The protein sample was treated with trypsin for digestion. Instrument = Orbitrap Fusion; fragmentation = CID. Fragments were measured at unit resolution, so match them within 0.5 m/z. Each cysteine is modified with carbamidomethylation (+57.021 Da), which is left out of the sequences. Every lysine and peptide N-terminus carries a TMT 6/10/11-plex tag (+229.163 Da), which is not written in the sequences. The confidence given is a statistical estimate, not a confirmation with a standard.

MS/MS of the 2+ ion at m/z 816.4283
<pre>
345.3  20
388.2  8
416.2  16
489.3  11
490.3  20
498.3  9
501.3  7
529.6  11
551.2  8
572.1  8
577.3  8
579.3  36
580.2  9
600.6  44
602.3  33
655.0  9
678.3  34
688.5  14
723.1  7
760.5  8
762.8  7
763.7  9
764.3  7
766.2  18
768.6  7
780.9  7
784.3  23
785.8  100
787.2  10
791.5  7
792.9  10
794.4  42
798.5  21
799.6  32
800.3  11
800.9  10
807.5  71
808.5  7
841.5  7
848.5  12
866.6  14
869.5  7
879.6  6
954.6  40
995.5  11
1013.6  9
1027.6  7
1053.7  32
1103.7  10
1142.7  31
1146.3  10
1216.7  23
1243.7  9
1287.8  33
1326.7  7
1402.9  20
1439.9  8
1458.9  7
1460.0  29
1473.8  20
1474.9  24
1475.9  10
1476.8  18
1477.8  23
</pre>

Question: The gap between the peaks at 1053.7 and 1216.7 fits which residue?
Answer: Observed 163.0, residue mass 163.1, matched to tyrosine (Y).

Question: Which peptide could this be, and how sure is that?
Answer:
1. DAYVSTFETTIR: 0.99

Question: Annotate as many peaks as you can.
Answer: 490.3 is y4 | 766.2 is y6 +FE | 954.6 is y8 +ST | 1053.7 is y9 +V | 1216.7 is y10 +Y | 1287.8 is y11 +A | 345.3 is b1 +D | 416.2 is b2 +A | 579.3 is b3 +Y | 678.3 is b4 +V | 866.6 is b6 +ST | 1013.6 is b7 +F | 1142.7 is b8 +E | 1243.7 is b9 +T | 848.5 is b6-H2O | 995.5 is b7-H2O | 1326.7 is b10-H2O | 1439.9 is b11-H2O | 388.2 is a2 | 551.2 is a3 | 807.5 is precursor-H2O++ | 580.2 is b3 isotope